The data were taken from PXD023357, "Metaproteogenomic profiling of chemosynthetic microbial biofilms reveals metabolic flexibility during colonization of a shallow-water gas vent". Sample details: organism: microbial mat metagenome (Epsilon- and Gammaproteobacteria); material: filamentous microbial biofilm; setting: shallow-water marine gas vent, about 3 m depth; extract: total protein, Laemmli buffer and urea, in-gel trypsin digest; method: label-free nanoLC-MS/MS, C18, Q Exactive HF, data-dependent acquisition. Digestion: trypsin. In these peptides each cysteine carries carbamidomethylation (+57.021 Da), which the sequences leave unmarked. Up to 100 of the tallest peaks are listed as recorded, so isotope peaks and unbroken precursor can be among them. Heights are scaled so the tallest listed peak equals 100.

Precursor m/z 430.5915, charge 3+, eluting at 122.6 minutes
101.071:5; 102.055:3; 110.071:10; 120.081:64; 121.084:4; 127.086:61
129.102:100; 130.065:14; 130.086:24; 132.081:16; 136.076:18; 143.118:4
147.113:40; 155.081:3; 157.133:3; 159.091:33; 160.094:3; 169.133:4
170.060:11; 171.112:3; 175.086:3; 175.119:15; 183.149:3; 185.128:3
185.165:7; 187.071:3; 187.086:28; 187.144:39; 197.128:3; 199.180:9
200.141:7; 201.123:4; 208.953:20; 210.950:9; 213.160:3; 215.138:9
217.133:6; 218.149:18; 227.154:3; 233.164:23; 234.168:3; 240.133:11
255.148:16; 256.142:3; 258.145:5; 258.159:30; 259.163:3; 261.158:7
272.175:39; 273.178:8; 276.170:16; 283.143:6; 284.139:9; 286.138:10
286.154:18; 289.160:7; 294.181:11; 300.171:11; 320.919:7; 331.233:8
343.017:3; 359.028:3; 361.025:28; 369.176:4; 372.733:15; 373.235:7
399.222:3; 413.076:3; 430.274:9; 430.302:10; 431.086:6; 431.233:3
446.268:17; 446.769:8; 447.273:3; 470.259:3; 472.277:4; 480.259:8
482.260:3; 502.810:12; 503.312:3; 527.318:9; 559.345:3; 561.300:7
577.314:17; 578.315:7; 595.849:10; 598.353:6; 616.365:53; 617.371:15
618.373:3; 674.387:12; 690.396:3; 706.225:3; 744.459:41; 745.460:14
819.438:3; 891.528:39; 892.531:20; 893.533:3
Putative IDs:
  VWIFKGEVLAK (99%)
Formula: C64H100N14O14 | Calculated mass: 1288.7543 Da | Mass error: -1.3 ppm | Matched intensity: 51% | Bonds covered: 9 of 10 | Observed mass: 1288.753 Da | Stretches of unproven order: E7-V8
Fragment annotation: 102.055: imm. E, 120.081: imm. F, 121.084: imm. F M+1, 129.102: y1-H2O, 130.086: y1-NH3, 147.113: y1, 159.091: imm. W, 160.094: imm. W M+1, 200.141: y2-H2O, 201.123: y2-NH3, 218.149: y2, 258.159: a2, 259.163: a2 M+1, 286.138: internal-GEV, 286.154: b2, 300.171: y6-NH3++, 331.233: y3, 372.733: y7++, 373.235: y7++ M+1, 399.222: internal-GEVL, 446.268: y8++, 446.769: y8++ M+1, 447.273: y8++ M+2, 502.810: y9++, 503.312: y9++ M+1, 559.345: y5, 595.849: y10++, 598.353: y6-H2O, 616.365: y6, 617.371: y6 M+1, 618.373: y6 M+2, 744.459: y7, 745.460: y7 M+1, 891.528: y8, 892.531: y8 M+1, 893.533: y8 M+2